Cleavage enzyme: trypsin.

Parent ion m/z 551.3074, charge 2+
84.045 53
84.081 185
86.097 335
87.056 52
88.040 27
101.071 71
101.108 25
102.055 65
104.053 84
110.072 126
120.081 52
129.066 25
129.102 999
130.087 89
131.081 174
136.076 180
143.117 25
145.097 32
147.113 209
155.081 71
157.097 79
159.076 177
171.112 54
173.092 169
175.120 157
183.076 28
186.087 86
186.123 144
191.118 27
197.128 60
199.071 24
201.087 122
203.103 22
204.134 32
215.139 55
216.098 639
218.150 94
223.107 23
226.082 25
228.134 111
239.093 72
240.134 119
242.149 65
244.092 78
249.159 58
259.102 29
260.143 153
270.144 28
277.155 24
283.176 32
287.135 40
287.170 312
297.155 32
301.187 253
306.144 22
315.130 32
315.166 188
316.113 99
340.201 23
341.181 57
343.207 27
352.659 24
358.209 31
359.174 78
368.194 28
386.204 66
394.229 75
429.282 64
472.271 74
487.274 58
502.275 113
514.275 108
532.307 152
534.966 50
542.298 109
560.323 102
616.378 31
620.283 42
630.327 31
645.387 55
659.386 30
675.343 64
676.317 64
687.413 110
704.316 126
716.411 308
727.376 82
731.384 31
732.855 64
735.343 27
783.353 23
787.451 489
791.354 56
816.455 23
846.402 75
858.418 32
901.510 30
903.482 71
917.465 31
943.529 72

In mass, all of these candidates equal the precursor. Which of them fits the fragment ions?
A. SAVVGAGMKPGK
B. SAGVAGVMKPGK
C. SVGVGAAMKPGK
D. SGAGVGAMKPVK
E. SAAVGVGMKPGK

B, peptide SAGVAGVMKPGK.

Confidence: firm, 99%
Assigned peaks:
| m/z | ion |
|---|---|
| 84.081 | K-NH3 immonium |
| 101.108 | K immonium |
| 104.053 | M immonium |
| 129.102 | y1-H2O |
| 130.087 | y1-NH3 |
| 131.081 | a2 |
| 147.113 | y1 |
| 159.076 | b2 |
| 186.123 | y2-H2O |
| 204.134 | y2 |
| 216.098 | b3 |
| 228.134 | int AGV |
| 283.176 | y3-H2O |
| 287.170 | a4 |
| 297.155 | b4-H2O |
| 301.187 | y3 |
| 315.166 | b4 |
| 358.209 | a5 |
| 359.174 | int AGVM |
| 368.194 | b5-H2O |
| 386.204 | b5 |
| 394.229 | y8++ |
| 429.282 | y4 |
| 472.271 | y10++ |
| 542.298 | b7 |
| 560.323 | y5 |
| 659.386 | y6 |
| 716.411 | y7 |
| 787.451 | y8 |
| 943.529 | y10 |